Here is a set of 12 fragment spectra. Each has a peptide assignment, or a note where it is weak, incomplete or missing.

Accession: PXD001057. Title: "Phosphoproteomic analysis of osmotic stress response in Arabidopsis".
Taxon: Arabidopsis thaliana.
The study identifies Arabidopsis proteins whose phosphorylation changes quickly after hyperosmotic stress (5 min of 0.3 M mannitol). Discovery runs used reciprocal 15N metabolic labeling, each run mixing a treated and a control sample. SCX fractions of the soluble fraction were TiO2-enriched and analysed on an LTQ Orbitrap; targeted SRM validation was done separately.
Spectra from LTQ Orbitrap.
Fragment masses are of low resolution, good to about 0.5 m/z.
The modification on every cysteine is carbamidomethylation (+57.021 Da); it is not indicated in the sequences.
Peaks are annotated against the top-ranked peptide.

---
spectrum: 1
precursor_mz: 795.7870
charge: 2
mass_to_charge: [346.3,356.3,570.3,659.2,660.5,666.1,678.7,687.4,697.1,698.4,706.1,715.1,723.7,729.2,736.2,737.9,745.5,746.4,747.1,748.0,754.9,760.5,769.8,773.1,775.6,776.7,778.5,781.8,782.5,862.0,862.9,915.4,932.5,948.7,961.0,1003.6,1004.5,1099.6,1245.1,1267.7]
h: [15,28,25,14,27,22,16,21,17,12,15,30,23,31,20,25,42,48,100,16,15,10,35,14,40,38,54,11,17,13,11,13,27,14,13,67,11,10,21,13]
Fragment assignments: none
Top candidate: unknown

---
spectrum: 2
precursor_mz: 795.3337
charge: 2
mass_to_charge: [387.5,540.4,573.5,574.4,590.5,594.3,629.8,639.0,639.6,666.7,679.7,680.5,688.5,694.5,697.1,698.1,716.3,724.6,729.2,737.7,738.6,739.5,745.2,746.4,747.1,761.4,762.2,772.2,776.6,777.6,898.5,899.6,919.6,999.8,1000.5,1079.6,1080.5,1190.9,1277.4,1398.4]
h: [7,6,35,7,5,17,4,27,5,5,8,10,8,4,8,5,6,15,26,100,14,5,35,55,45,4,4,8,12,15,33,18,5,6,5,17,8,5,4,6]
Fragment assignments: none
Top candidate: unknown

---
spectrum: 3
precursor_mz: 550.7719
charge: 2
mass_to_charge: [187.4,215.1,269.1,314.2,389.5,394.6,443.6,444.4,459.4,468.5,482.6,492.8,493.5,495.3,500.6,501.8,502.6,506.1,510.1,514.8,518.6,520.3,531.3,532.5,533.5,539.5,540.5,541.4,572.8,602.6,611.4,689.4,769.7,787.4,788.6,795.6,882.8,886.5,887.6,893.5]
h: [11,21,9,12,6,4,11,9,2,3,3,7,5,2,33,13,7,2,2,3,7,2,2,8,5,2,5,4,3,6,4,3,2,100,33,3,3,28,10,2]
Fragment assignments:
  787.4 y6
  886.5 y7 +V
  215.1 b2 +IT
  314.2 b3 +V
  689.4 y6-98
  187.4 a2
  443.6 y7^2+ or b4
  788.6 y6 M+1
  887.6 y7 M+1
Top candidate: ITVERS(+79.97)TSK
How sure: low
Also possible: ITVERSTS(+79.97)K - very low; ITVERST(+79.97)SK - very low
Same sequence; the site is what is uncertain.

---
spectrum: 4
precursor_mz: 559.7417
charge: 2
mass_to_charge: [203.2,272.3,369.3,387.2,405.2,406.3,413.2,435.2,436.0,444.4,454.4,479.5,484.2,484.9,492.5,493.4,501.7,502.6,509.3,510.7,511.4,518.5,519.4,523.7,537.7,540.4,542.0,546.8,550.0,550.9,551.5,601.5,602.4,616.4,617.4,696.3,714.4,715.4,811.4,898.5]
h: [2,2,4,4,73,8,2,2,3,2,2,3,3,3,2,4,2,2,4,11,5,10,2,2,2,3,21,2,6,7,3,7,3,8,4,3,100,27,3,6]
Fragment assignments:
  405.2 y4
  518.5 y5 +L
  714.4 b6
  811.4 b7 +P
  898.5 b8 +S
  203.2 y2-18
  387.2 y4-18
  616.4 b6-98
  444.4 b9-98^2+
  510.7 parent-98^2+
  550.9 parent-18^2+
  406.3 y4 M+1
  519.4 y5 M+1
  617.4 b6-98 M+1
  715.4 b6 M+1
Top candidate: S(+79.97)GTKFLPSSD
How sure: moderate
Also possible: SGT(+79.97)KFLPSSD - very low
Same sequence; the site is what is uncertain.

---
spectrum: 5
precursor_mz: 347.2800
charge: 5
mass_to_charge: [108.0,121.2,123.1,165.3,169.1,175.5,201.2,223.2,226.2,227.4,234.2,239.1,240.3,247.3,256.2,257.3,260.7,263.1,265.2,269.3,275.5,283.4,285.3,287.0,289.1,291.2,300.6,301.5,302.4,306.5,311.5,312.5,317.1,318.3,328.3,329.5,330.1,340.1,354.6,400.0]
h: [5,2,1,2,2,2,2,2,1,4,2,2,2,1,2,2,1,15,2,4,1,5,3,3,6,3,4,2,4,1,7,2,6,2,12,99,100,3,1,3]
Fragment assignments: none
Top candidate: not identified

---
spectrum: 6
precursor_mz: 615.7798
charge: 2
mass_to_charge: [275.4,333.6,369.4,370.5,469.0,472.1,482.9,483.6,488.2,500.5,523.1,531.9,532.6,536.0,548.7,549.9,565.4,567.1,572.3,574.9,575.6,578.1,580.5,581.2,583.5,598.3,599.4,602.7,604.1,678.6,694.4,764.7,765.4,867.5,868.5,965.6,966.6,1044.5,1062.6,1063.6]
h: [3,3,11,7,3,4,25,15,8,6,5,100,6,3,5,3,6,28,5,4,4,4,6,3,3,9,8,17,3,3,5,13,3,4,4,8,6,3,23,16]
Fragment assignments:
  369.4 y3 +PPR
  694.4 y6 +TGS(+79.97)
  868.5 y8 +SS
  965.6 y9 +P
  483.6 y9^2+
  1062.6 y10 +P
  531.9 y10^2+
  580.5 y11^2+ +P
  867.5 y9-98
  1044.5 y10-18
  482.9 y10-98^2+
  567.1 parent-98^2+
  966.6 y9 M+1
  1063.6 y10 M+1
Top candidate: APPPSSTGS(+79.97)PPR
How sure: high
Also possible: none found
Modified residues: phosphorylation on S9
Chemical formula: C49H80N15O20P
Precursor mass error: +0.7 ppm
Matched intensity: 64%

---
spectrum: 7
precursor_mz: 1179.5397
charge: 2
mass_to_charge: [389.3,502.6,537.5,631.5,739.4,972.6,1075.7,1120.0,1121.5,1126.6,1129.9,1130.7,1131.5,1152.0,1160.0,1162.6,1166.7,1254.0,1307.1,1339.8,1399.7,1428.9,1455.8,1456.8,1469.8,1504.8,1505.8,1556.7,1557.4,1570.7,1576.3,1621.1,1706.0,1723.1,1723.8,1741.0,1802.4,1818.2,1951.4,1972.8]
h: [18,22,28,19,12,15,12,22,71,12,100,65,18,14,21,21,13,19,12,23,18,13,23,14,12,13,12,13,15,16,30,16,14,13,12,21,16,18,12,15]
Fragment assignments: none
Top candidate: no confident match

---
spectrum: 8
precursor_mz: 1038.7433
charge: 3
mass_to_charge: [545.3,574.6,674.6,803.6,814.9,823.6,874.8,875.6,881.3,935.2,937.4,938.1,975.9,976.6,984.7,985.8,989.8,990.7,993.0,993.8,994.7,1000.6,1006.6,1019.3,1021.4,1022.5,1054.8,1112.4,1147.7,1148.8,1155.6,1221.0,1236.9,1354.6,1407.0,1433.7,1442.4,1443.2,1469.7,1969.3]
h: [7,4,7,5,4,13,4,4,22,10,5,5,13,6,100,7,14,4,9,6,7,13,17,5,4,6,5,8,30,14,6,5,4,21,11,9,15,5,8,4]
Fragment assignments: none
Top candidate: no confident match

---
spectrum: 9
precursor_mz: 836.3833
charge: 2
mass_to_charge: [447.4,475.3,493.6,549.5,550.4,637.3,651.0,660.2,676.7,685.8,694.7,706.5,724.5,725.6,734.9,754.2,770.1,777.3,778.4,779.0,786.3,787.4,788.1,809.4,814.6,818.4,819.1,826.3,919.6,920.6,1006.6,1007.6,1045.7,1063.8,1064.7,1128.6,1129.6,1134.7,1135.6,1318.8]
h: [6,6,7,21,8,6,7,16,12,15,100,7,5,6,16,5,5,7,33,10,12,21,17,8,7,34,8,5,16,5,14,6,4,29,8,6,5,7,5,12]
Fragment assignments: none
Top candidate: unidentified

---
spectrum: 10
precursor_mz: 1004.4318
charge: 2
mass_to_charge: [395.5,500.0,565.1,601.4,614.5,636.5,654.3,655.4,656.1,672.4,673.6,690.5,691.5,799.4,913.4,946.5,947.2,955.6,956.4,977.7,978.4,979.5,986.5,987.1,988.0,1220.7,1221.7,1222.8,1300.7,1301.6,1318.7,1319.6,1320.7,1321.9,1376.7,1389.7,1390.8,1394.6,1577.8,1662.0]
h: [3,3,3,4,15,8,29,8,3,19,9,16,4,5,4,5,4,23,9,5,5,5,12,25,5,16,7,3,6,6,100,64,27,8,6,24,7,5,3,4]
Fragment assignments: none
Top candidate: unassigned

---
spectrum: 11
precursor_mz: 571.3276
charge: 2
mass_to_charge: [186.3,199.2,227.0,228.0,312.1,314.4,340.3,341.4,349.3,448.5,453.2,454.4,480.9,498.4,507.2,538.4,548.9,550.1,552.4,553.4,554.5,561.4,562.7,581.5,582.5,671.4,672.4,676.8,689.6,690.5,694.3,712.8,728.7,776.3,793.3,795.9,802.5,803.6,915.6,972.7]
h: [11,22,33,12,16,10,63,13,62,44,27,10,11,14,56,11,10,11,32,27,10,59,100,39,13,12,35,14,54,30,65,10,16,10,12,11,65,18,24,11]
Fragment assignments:
  689.6 y6
  802.5 y7 +I
  915.6 y8 +I
  448.5 b9-98^2+ or y4
  690.5 y6 M+1
  803.6 y7 M+1
Top candidate: GS(+79.97)IIKLLTSK as its M+2 isotope
How sure: very high
Also possible: none found
Modified residues: phosphorylation on S2
Chemical formula: C48H91N12O17P
Matched intensity: 21%

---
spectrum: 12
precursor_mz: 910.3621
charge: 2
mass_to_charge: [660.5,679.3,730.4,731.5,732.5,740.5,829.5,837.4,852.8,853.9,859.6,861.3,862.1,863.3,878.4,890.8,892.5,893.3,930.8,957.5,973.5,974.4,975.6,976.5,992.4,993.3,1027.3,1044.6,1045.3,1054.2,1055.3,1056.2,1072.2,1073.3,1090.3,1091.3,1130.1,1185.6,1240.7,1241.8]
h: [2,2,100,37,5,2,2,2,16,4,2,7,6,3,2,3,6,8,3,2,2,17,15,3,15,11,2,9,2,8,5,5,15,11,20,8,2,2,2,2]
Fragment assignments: none
Top candidate: unassigned